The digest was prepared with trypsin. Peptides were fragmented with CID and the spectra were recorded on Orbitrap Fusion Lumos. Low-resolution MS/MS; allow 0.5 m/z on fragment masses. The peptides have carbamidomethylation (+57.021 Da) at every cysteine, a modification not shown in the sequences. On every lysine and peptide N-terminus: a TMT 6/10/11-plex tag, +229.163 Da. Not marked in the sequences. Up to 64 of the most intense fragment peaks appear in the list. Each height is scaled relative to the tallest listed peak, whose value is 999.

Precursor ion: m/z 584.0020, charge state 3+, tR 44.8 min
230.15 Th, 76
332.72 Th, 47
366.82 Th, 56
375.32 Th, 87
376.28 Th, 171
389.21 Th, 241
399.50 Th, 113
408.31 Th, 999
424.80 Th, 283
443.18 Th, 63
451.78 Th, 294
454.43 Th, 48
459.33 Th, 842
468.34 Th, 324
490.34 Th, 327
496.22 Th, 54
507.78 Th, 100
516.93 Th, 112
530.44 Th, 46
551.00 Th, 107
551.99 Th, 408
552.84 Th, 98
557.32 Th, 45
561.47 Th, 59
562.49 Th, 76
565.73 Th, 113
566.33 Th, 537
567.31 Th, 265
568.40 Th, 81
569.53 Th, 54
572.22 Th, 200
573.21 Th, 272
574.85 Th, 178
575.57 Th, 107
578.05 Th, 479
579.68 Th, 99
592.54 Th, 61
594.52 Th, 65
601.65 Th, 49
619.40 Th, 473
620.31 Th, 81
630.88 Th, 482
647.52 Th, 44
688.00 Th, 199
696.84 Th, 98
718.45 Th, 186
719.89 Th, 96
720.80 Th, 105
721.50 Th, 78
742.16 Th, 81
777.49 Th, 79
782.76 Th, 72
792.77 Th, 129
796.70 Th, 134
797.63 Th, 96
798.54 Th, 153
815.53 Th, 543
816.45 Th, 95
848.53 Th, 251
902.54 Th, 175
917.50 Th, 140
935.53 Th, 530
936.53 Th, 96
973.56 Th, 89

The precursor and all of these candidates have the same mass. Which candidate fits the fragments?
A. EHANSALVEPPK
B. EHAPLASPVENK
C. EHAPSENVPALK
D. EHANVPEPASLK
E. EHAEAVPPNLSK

Pick B, EHAPLASPVENK. b and y ions that find a matching peak: 8 for A, 24 for B, 8 for C, 9 for D and 8 for E.

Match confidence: 0.99
Peak annotations:
ion	m/z
y(1) +K	376.28
y(2) +N	490.34
y(3) +E	619.40
y(4) +V	718.45
y(5) +P	815.53
y(5)²⁺	408.31
y(6) +S	902.54
y(6)²⁺	451.78
y(7) +A	973.56
y(9)²⁺ +PL	592.54
b(2) +EH	496.22
b(4)²⁺ +AP	332.72
b(5) +L	777.49
b(5)²⁺	389.21
b(6) +A	848.53
b(6)²⁺	424.80
b(7) +S	935.53
b(8)²⁺ +P	516.93
b(9)²⁺ +V	566.33
b(10)²⁺ +E	630.88
b(11)²⁺ +N	688.00
b(7)-H2O	917.50
b(8)-H2O²⁺	507.78
b(9)-H2O²⁺	557.32
a(2) or b(7)²⁺	468.34
precursor-H2O³⁺	578.05
y(3)+i	620.31
y(5)+i	816.45
b(7)+i	936.53